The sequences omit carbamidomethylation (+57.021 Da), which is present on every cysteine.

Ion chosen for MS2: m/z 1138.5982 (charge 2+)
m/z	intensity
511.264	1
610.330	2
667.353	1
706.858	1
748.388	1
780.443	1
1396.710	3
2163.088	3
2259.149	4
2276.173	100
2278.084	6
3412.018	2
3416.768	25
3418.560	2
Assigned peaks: 2163.088 = y19, 511.264 = b4, 610.330 = b5 +V, 667.353 = b6 +G, 780.443 = b7 +L, 2276.173 = precursor
Matches:
1. LPWNVGLLNYETIAEETVSK, good
Modifications: none | Monoisotopic mass: 2275.1736 Da | Explained intensity: 71% | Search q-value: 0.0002 | Neutral mass: 2275.182 Da | Residues whose order the peaks leave open: P2-N4, L8-K20

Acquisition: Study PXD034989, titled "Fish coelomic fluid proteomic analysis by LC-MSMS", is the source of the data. The digest was prepared with trypsin. Instrument for these spectra: timsTOF Pro.